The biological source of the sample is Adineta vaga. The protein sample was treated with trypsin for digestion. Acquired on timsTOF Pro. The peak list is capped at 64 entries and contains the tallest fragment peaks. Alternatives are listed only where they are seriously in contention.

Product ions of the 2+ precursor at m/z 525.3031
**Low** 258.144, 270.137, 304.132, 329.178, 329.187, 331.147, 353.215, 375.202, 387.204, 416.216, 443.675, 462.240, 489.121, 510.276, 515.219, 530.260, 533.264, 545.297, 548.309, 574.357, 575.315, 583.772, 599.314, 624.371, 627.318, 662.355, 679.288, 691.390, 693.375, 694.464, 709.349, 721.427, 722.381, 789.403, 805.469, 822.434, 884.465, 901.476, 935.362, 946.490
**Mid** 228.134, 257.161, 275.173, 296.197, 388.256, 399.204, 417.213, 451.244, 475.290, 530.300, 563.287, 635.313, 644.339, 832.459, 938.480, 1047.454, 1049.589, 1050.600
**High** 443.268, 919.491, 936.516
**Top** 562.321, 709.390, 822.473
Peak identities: 275.173 = y2, 388.256 = y3, 475.290 = y4, 562.321 = y5, 709.390 = y6, 822.473 = y7, 936.516 = y8, 228.134 = b2, 575.315 = b5, 662.355 = b6, 257.161 = y2-H2O, 258.144 = y2-NH3, 545.297 = y5-NH3, 919.491 = y8-NH3, 644.339 = b6-H2O, 375.202 = internal-NLF, 416.216 = internal-SSIQ
Best hit: LNLFSSIQK (toss-up, 50%) or LNIFSSIQK (toss-up, 50%)
Mass alone cannot separate the I and L versions.
Precursor neutral mass: 1048.592 Da